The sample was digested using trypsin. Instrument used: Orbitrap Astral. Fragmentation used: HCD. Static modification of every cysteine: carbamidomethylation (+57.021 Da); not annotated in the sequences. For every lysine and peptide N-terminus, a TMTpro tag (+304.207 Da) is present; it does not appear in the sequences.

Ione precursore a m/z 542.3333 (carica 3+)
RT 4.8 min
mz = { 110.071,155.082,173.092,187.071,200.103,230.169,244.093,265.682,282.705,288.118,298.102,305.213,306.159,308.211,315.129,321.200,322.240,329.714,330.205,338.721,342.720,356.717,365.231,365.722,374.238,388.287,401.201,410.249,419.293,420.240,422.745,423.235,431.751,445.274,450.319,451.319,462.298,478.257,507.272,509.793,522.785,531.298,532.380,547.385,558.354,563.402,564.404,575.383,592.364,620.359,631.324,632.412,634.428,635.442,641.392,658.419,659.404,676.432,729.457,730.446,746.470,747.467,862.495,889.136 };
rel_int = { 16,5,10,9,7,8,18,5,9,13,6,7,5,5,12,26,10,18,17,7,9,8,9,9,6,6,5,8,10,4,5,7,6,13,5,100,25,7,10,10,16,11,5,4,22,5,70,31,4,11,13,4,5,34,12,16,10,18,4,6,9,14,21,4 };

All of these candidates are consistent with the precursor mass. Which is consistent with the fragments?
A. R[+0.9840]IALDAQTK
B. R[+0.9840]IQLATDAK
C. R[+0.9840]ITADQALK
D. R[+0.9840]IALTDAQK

C

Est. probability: 90%
Labelled peaks:
451.319  y1
564.404  y2
282.705  y2^2
635.442  y3
462.298  b1
575.383  b2
676.432  b3
338.721  b3^2
747.467  b4
374.238  b4^2
862.495  b5
431.751  b5^2
531.298  b7^2
746.470  y4-17
558.354  b2-17
658.419  b3-18
659.404  b3-17
329.714  b3-18^2
330.205  b3-17^2
729.457  b4-18
730.446  b4-17
365.231  b4-18^2
365.722  b4-17^2
422.745  b5-18^2
423.235  b5-17^2
522.785  b7-17^2
547.385  a2
155.082  internal TA-18
173.092  internal TA
187.071  internal AD
200.103  internal QA
244.093  internal DQ
288.118  internal TAD
315.129  internal ADQ
401.201  internal ITAD
305.213  tag ion